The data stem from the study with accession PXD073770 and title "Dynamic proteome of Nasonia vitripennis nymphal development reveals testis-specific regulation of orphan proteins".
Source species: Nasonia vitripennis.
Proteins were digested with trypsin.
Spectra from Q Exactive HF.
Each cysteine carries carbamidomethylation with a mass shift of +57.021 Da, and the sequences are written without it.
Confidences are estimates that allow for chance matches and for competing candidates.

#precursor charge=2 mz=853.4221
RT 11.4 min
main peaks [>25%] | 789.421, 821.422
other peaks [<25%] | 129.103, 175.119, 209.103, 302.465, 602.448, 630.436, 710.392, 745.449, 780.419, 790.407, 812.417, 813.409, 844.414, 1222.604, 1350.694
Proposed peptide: HAM[Oxidation]KGM[Oxidation]GTDDKTLIR 0.90
Elemental formula: C69H120N22O24S2
Calculated mass: 1704.8287 Da
Error: +0.5 ppm
Backbone bonds with an ion: 6 of 14
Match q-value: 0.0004
Protein match: Annexin (100113566, A0A7M7ITC4)
Location: 264-278
Measured neutral mass: 1704.830 Da
Order not shown by the fragments: H1-A2, G5-D9, K11-I14
What each peak is:
y(1): 175.119
y(5): 630.436
y(6): 745.449
y(11): 1222.604
y(12): 1350.694
b(2): 209.103
p-CH4SO^2: 821.422
p-H2O^2: 844.414